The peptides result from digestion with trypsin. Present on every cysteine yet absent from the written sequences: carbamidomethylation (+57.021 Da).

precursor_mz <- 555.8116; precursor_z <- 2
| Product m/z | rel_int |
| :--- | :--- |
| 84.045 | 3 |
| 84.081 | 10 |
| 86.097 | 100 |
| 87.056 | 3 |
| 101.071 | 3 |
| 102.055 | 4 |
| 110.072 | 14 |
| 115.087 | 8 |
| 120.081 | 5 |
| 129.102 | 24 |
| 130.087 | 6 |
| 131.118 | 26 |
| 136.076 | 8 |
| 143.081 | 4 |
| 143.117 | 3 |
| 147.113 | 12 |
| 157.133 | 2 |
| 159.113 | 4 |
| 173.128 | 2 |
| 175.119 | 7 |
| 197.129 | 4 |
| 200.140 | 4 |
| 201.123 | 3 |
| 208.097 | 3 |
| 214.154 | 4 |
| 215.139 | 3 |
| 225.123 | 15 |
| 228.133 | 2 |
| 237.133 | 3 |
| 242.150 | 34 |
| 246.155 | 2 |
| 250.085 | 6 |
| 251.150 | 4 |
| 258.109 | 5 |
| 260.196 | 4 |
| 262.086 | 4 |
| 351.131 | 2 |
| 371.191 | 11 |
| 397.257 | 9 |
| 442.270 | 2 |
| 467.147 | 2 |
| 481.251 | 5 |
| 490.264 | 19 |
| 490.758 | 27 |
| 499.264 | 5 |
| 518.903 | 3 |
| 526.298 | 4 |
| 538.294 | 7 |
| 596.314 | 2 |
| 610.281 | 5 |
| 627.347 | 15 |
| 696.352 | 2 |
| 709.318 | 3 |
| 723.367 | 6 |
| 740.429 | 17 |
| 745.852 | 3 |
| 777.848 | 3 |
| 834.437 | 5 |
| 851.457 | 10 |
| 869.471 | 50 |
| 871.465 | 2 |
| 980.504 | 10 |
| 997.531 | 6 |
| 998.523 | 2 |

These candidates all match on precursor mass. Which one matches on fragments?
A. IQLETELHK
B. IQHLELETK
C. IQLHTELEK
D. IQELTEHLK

Answer: D
Matched ions (b and y): 8 for A, 5 for B, 5 for C and 11 for D.

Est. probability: 0.99
Ion assignments: y1 = 147.113, y2 = 260.196, y3 = 397.257, y4 = 526.298, y5 = 627.347, y6 = 740.429, y7 = 869.471, y8 = 997.531, y8^2 = 499.264, b2 = 242.150, b3 = 371.191, y1-H2O = 129.102, y1-NH3 = 130.087, y7-H2O = 851.457, y8-NH3 = 980.504, y8-H2O^2 = 490.264, y8-NH3^2 = 490.758, b2-NH3 = 225.123, b6-H2O = 696.352, a2 = 214.154, int LT-H2O = 197.129, int LT = 215.139, int HL = 251.150, int QE = 258.109, imm(E-H2O) = 84.045, imm(K-NH3) = 84.081, imm(L/I) = 86.097, imm(Q) = 101.071, imm(E) = 102.055, imm(H) = 110.072